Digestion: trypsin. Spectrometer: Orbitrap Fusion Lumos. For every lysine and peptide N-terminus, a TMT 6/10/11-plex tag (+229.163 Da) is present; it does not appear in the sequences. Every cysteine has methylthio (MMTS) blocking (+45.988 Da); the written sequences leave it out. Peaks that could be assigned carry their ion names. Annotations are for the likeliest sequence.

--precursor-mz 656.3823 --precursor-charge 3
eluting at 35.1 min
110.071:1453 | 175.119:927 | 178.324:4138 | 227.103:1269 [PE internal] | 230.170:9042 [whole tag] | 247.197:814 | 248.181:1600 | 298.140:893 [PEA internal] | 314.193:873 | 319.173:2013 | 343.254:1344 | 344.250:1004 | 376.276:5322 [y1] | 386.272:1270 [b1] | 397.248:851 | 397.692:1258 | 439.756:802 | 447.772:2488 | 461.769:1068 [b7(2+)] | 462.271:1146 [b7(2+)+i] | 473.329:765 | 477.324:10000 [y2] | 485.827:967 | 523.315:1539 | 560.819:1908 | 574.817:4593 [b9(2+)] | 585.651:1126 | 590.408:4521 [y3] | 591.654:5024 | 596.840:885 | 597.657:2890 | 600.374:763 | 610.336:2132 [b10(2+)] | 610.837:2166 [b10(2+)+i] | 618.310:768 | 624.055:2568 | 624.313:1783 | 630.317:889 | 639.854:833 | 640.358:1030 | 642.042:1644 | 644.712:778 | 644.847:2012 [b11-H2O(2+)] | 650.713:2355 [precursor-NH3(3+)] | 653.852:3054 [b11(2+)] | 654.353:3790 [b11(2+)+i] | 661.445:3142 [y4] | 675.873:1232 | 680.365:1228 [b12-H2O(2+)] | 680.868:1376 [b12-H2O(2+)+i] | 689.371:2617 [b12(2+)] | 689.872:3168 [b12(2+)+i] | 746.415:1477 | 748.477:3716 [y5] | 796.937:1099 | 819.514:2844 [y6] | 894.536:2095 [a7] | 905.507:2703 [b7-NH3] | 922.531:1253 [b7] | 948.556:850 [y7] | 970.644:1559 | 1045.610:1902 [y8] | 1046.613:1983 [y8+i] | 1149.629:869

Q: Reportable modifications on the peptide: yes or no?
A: No modifications to list.

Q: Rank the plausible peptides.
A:
  RPGPPSTPEASAITK	99%

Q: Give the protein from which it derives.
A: Titin (Ttn, A2ASS6), residues 26690 to 26704.

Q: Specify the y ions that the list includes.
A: y1, y2, y3, y4, y5, y6, y7 and y8.

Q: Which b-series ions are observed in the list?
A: b1, b7, b9, b10, b11 and b12.